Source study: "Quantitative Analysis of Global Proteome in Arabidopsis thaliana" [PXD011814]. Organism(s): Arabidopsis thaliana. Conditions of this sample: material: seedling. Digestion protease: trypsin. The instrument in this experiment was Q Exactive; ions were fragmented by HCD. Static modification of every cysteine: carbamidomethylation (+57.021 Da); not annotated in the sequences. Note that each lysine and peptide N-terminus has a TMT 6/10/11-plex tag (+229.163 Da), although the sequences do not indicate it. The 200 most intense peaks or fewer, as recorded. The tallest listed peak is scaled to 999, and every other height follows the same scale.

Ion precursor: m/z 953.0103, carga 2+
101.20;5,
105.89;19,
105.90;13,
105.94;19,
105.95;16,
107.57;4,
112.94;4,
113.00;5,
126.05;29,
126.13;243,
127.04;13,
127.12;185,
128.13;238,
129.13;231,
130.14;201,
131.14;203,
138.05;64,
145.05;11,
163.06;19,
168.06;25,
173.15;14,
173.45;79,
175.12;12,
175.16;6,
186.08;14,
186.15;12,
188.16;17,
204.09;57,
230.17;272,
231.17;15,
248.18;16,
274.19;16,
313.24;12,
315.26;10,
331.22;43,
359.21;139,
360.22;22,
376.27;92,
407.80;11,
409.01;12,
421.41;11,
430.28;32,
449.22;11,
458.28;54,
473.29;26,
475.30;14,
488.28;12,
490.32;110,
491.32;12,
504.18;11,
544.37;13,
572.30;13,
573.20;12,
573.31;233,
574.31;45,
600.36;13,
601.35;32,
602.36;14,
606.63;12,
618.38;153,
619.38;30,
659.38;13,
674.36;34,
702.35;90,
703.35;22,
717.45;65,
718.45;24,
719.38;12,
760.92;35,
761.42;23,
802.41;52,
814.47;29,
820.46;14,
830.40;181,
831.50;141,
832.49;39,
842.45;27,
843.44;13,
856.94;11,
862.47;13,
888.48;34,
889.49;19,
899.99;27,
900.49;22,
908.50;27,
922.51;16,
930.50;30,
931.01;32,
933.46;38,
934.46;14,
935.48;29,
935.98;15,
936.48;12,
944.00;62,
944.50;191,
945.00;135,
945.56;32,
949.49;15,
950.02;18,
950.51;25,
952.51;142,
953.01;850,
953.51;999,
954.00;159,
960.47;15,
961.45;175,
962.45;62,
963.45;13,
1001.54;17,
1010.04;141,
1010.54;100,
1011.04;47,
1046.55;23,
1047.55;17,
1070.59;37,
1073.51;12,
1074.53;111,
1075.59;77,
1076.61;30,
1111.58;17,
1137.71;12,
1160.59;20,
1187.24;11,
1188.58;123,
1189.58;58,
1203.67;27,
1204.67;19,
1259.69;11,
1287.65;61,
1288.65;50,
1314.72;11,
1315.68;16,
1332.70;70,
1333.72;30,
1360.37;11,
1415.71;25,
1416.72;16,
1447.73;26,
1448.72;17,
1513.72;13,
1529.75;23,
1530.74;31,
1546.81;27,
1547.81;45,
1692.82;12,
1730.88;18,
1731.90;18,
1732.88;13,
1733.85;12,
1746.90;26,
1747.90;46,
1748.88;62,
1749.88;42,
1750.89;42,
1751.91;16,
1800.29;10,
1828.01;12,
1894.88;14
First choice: EVDEQMLNVQNK (confidence 60%); else EVDEQMINVQNK (confidence 35%)
Fragment matches (first sequence):
y1	376.27
y2	490.32
y3	618.38
y4	717.45
y8	1203.67
y9	1332.70
y10	1447.73
y11	1546.81
b1	359.21
b2	458.28
b3	573.31
b4	702.35
b5	830.40
b6	961.45
b7	1074.53
b8	1188.58
b9	1287.65
b10	1415.71
b11	1529.75
y2-NH3	473.29
y3-H2O	600.36
y3-NH3	601.35
y9-NH3	1315.68
a1	331.22
a2	430.28
a4	674.36
a5	802.41
a6	933.46
parent-H2O^2	944.00
parent-NH3^2	944.50
parent^2	953.01
int DEQM	504.18
whole tag	230.17
reporter ion	126.13
reporter ion	127.12
reporter ion	128.13
reporter ion	129.13
reporter ion	130.14
reporter ion	131.14
whole tag+i	231.17
b1+i	360.22
y2+i	491.32
b3+i	574.31
y3+i	619.38
b4+i	703.35
y4+i	718.45
a6+i	934.46
parent^2+i	953.51
parent^2+2i	954.00
b6+i	962.45
b6+2i	963.45
b8+i	1189.58
y8+i	1204.67
b9+i	1288.65
y10+i	1448.72
b11+i	1530.74
y11+i	1547.81